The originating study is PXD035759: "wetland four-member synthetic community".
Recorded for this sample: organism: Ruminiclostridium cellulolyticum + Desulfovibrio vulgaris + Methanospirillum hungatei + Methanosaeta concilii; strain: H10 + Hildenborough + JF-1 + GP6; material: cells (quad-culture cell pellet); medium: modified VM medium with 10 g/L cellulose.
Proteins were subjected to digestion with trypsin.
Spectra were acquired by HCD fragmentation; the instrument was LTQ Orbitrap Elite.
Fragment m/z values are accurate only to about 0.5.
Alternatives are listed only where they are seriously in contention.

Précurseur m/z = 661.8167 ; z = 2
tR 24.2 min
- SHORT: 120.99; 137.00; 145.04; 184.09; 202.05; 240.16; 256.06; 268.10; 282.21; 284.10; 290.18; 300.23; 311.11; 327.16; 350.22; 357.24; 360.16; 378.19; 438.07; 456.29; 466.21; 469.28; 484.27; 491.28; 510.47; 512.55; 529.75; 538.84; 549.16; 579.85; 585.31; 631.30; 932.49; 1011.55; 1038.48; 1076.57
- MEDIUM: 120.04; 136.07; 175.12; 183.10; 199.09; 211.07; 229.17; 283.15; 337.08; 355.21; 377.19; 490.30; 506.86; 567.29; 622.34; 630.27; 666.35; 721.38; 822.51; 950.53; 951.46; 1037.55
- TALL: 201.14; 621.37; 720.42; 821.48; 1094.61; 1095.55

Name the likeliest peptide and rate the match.
EVGSETVMLSDR, firm, 99%

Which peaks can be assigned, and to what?
m/z 1094.61: y10
m/z 201.14: a2
m/z 621.37: y5
m/z 821.48: y7
m/z 720.42: y6
m/z 1095.55: y10 13C
m/z 377.19: y3
m/z 490.30: y4
m/z 950.53: y8
m/z 211.07: b2-H2O
m/z 175.12: y1
m/z 622.34: y5 13C
m/z 822.51: y7 13C
m/z 1037.55: y9
m/z 355.21: b4-H2O
m/z 229.17: b2
m/z 721.38: y6 13C
m/z 951.46: y8 13C
m/z 585.31: b6-H2O
m/z 538.84: y10-H2O++
m/z 1076.57: y10-H2O
m/z 484.27: b5-H2O
m/z 491.28: y4 13C
m/z 360.16: y3-NH3
m/z 932.49: y8-H2O
m/z 1038.48: y9 13C
m/z 268.10: b3-H2O
m/z 290.18: y2
m/z 378.19: y3 13C

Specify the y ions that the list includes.
y1, y2, y3, y4, y5, y6, y7, y8, y9 and y10.